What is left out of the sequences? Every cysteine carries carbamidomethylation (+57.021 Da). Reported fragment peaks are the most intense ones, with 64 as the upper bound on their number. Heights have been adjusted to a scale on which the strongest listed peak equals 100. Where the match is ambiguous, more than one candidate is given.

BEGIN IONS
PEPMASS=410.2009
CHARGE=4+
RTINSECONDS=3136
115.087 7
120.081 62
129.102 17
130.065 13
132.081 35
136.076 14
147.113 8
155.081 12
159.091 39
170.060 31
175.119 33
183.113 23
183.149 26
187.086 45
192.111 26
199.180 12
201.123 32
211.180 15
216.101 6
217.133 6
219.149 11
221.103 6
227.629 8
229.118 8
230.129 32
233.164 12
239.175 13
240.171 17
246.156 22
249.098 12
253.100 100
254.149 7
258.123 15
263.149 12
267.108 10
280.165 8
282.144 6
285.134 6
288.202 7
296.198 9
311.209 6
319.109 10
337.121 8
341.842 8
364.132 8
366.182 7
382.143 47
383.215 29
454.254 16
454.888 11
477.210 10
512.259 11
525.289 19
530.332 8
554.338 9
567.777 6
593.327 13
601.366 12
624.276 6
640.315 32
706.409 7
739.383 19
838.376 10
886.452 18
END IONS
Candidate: AWEVEHFVDAAHAR 0.99
Modified residues: none
Theoretical neutral mass: 1636.7746 Da
Intensity explained: 37%
Backbone bonds with an ion: 10 of 13
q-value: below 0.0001
Source protein: Oxidoreductase, short-chain dehydrogenase/reductase family (MXAN_1520, Q1DC51)
Position in protein: 68-81
Protein's organism: Myxococcus xanthus
Order not fixed by the main ion series: A1-W2, E3-E5
Assignments: 120.081 [immonium F]; 159.091 [immonium W]; 175.119 [y1+]; 640.315 [y6+]; 230.129 [a2+]; 383.215 [y3+]; 192.111 [y3++]; 246.156 [y2+]; 525.289 [y5+]; 739.383 [y7+]; 886.452 [y8+]; 454.254 [y4+]; 258.123 [b2+]; 263.149 [y5++]; 512.259 [y9++]; 227.629 [y4++]; 341.842 [y9+++]; 567.777 [y10-H2O++]

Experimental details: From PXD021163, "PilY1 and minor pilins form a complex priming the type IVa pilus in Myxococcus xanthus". The sample derives from Myxococcus xanthus DK 1622. The sample: strain: DK1622 derivative. Protease used: trypsin. The peptides were measured on Q Exactive.